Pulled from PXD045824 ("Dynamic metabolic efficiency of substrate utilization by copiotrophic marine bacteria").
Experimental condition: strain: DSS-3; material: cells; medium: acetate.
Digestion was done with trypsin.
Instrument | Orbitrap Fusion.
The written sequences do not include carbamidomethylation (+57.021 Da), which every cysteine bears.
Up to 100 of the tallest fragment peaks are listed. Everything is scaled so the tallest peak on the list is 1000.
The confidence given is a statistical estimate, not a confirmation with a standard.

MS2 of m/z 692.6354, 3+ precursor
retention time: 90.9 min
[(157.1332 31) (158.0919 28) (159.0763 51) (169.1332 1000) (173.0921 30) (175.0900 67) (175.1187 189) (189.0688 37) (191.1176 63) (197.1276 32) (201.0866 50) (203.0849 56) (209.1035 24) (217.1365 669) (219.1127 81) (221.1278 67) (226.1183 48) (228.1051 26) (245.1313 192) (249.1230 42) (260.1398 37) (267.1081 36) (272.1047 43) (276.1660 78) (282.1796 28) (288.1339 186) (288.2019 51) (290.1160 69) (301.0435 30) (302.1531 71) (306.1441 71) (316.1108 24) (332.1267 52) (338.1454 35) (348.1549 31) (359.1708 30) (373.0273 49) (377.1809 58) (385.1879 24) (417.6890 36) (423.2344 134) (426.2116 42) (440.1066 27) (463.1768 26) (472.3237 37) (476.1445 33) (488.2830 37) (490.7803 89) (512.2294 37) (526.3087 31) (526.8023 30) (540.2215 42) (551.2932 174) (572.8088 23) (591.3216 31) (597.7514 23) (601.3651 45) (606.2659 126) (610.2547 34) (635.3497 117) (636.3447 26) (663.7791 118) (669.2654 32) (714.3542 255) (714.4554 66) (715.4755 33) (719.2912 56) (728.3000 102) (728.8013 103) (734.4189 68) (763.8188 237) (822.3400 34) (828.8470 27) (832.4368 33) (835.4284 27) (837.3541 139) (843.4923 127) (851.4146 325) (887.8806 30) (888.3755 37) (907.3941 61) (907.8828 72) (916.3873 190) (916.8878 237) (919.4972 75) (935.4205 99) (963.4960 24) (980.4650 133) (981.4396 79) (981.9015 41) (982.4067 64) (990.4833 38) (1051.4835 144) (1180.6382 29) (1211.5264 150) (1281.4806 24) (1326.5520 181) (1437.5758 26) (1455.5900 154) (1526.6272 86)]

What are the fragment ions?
[(175.1187, "y1"), (276.1660, "y2"), (423.2344, "y3"), (551.2932, "y4"), (714.3542, "y5"), (851.4146, "y6"), (426.2116, "y6++"), (980.4650, "y7"), (1211.5264, "y9"), (606.2659, "y9++"), (1326.5520, "y10"), (663.7791, "y10++"), (1455.5900, "y11"), (728.3000, "y11++"), (1526.6272, "y12"), (763.8188, "y12++"), (837.3541, "y13++"), (887.8806, "y14++"), (916.3873, "y15++"), (981.9015, "y16++"), (245.1313, "b2"), (302.1531, "b3"), (158.0919, "y1-NH3"), (597.7514, "y9-NH3++"), (1437.5758, "y11-H2O"), (719.2912, "y11-H2O++"), (828.8470, "y13-NH3++"), (907.8828, "y15-NH3++"), (385.1879, "b4-H2O"), (217.1365, "a2"), (159.0763, "internal GT"), (173.0921, "internal AE-CO"), (189.0688, "internal MG"), (191.1176, "internal FA-CO"), (201.0866, "internal AE"), (219.1127, "internal FA"), (221.1278, "internal TF-CO"), (249.1230, "internal TF"), (267.1081, "internal EH"), (272.1047, "internal MGT-H2O"), (288.1339, "internal GTF-H2O"), (290.1160, "internal MGT"), (306.1441, "internal GTF"), (316.1108, "internal AED"), (338.1454, "internal AEH"), (348.1549, "internal FAE"), (359.1708, "internal QFT-H2O"), (377.1809, "internal QFT"), (476.1445, "internal AEDC"), (728.8013, "y11++ isotope"), (888.3755, "y14++ isotope"), (916.8878, "y15++ isotope"), (982.4067, "y16++ isotope")]

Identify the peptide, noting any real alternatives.
LMGTFAEDCAEHYQFTR (confidence 0.99)

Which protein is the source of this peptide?
Acetyl-CoA C-acetyltransferase (SPO3408, Q5LN04, Ruegeria pomeroyi), residues 155 to 171.

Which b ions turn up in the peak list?
b2 and b3.